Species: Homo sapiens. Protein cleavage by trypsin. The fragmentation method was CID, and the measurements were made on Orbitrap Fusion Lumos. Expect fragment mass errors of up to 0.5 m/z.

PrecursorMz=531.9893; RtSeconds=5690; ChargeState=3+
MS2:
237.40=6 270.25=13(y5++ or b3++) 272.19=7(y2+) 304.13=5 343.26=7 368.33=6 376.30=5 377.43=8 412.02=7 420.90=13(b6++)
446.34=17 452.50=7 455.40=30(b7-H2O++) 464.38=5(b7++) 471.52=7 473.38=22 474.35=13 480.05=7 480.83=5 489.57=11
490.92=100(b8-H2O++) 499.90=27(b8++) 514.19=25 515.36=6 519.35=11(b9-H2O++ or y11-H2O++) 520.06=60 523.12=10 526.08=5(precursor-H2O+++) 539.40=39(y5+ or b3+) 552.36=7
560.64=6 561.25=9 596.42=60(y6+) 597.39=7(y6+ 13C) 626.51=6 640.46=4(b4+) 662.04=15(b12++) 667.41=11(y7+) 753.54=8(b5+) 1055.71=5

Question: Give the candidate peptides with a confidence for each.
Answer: [TMT6plex]-LPVTLSSAGPVAPR
Conf.: 0.99
Other contenders: none close

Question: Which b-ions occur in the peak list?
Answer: b4, b5, b6, b7, b8 and b12.

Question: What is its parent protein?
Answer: Paladin (PALD1, Q9ULE6), residues 463 to 476.